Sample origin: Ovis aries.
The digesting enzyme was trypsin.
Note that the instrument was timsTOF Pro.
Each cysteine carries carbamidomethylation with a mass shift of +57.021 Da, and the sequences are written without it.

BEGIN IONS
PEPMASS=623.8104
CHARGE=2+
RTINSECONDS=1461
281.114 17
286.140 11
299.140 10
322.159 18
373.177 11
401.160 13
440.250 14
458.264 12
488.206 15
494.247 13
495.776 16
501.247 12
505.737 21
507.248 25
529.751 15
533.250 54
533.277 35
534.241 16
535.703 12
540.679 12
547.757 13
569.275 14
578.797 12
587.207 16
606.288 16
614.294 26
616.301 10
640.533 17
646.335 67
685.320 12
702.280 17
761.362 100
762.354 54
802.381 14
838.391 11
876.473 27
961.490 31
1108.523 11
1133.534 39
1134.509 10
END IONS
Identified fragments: 286.14 b3, 373.18 b4, 529.75 y9-H2O++, 533.25 y4, 646.34 y5, 761.36 y6, 961.49 y8, 1133.53 y10
Candidate: IGDSIDLTCPR
Estimated confidence: 99%
Elemental formula: C51H87N15O19S | Calculated monoisotopic mass: 1245.6023 Da | Matched intensity: 38% | Bonds covered: 6 of 10 | Observed mass: 1245.606 Da | Order taken from the database: G2-D3, T8-R11